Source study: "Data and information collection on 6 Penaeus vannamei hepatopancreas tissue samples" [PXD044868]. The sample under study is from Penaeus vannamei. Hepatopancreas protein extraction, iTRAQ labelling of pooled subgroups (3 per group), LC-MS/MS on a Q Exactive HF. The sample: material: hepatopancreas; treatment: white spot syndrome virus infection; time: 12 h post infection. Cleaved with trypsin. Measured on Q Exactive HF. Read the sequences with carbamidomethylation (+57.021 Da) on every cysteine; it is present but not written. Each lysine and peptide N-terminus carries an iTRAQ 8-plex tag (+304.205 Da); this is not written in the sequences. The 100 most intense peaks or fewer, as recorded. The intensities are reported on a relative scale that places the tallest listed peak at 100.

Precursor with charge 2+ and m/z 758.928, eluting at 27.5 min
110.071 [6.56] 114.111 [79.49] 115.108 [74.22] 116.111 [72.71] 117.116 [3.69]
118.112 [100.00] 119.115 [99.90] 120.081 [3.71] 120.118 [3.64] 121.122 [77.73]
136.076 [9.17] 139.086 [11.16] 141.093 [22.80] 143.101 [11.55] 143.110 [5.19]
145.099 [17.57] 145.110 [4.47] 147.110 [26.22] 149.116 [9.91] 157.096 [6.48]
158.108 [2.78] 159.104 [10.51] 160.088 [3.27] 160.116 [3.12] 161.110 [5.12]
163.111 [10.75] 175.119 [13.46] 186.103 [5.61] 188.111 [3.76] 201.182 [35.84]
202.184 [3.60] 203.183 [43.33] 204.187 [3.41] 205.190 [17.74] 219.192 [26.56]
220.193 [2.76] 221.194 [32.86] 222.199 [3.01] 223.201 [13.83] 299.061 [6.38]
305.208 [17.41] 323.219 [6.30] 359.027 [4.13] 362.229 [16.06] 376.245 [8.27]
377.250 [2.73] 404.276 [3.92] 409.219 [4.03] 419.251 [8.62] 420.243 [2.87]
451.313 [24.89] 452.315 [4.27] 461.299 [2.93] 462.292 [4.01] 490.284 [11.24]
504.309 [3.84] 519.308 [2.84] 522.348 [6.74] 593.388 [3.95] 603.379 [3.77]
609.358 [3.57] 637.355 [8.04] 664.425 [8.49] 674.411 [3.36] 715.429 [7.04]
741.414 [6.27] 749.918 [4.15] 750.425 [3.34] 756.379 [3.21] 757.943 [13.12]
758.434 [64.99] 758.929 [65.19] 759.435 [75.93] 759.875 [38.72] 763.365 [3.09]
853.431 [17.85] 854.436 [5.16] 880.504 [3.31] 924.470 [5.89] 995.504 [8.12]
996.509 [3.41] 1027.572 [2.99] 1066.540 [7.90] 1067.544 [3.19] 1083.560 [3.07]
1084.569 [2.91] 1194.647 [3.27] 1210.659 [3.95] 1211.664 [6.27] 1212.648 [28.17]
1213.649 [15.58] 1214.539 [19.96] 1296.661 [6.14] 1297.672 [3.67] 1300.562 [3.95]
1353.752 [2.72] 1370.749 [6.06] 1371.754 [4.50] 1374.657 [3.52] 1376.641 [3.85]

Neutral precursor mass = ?
1515.841 Da. Working: subtract the proton mass 1.00728 from the m/z, then multiply by 2.

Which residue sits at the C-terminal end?
K, that is, lysine.

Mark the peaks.
y1+: 451.313
y2+: 522.348
y3+: 593.388
y4+: 664.425
y6+: 880.504
y7+: 1027.572
b1+: 362.229
b2+: 419.251
b3+: 490.284
b4+: 637.355
b6+: 853.431
b7+: 924.470
b8+: 995.504
b9+: 1066.540
a3+: 462.292
a4+: 609.358
precursor-H2O++: 749.918
precursor++: 758.929
reporter ion: 114.111
reporter ion: 115.108
reporter ion: 116.111
reporter ion: 117.116
reporter ion: 118.112
reporter ion: 119.115
reporter ion: 120.118
reporter ion: 121.122
y1+ M+1: 452.315
precursor-H2O++ M+1: 750.425
precursor++ M+1: 759.435
b6+ M+1: 854.436
b8+ M+1: 996.509
b9+ M+1: 1067.544

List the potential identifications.
GGAFTDAAAK, probability 99%

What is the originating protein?
Glucosylceramidase (C7M84_005259, A0A423TIA5), residues 108 to 117; the same sequence is also encoded elsewhere (other genes: 1).

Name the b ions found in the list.
b1, b2, b3, b4, b6, b7, b8 and b9.

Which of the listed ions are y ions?
y1, y2, y3, y4, y6 and y7.